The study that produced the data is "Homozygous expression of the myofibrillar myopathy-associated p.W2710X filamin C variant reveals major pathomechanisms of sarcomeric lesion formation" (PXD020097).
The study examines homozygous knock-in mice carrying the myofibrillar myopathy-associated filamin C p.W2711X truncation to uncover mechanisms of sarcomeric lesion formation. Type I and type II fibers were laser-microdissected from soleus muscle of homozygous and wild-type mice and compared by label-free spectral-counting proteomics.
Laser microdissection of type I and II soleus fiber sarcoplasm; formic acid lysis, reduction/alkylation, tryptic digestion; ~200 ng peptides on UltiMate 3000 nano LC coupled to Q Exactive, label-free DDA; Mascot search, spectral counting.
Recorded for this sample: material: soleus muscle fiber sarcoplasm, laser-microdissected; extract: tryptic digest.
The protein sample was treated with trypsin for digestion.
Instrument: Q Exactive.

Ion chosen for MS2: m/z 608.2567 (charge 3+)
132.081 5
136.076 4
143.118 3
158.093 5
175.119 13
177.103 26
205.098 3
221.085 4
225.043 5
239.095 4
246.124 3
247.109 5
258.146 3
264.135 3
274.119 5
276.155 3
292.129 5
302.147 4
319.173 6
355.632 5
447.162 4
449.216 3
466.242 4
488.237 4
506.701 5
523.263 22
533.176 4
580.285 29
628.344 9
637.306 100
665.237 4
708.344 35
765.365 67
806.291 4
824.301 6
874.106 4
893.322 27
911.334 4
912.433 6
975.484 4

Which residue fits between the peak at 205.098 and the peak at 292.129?
Spacing 87.031 -> serine (S), residue mass 87.032.

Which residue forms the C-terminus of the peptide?
R, that is, arginine.

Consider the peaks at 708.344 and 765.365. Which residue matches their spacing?
The gap is 57.021, which matches glycine (G), residue mass 57.021.

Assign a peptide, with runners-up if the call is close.
[Carbamidomethyl]-FSSC[Carbamidomethyl]GGGGGSFGAGGGFGSR (85%); or something unlisted (15%)

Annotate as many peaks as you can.
* 158.093 = y1-NH3
* 175.119 = y1
* 177.103 = a1
* 205.098 = b1
* 264.135 = a2
* 274.119 = b2-H2O
* 292.129 = b2
* 302.147 = y3-NH3
* 319.173 = y3
* 449.216 = y4-NH3
* 466.242 = y4
* 523.263 = y5
* 580.285 = y6
* 637.306 = y7
* 708.344 = y8
* 765.365 = y9
* 806.291 = b9-H2O
* 824.301 = b9
* 893.322 = b10-H2O
* 911.334 = b10
* 912.433 = y10

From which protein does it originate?
Keratin, type II cytoskeletal 1 (KRT1, P04264, Homo sapiens), residues 46 to 65.

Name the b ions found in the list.
b1, b2, b9 and b10.